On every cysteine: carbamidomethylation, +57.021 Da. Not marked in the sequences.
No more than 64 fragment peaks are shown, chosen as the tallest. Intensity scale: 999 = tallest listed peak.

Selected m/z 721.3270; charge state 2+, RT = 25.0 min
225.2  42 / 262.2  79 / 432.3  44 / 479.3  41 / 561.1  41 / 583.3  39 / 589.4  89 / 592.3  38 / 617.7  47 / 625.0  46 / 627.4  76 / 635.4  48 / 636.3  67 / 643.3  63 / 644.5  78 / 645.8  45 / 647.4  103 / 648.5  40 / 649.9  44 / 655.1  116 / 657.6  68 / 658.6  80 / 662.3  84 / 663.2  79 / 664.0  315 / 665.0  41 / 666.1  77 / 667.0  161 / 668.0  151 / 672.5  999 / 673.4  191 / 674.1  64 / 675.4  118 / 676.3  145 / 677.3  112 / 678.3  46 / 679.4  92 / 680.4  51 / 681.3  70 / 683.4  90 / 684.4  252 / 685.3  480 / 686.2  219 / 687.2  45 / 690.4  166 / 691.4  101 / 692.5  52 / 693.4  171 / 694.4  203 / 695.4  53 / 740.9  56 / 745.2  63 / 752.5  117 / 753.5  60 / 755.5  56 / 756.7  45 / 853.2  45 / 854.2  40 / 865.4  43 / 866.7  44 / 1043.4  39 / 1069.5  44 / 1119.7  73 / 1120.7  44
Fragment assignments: parent-H3PO4++ = 672.5 | b6 = 690.4 | y6 = 752.5 | y5 = 589.4 | a6 = 662.3 | y10-H3PO4 = 1119.7 | y6 M+1 = 753.5 | b7-H3PO4 = 755.5 | b10-H3PO4 = 1069.5 | y10-H3PO4 M+1 = 1120.7 | y7 = 865.4 | b2 = 225.2 | b5-H3PO4 = 479.3 | b6-H3PO4 = 592.3
Plausible peptides: {"SHNS(+79.97)ALYSQVQK": "likely", "S(+79.97)HNSALYSQVQK": "unlikely"}
Source protein: Docking protein 1 (DOK1, Q99704)

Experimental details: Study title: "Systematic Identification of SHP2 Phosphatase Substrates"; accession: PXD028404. Organism: Homo sapiens. The sample was digested using trypsin. For these measurements the instrument was LTQ Orbitrap Velos and fragmentation was done by CID. Fragments were measured at unit resolution, so match them within 0.5 m/z.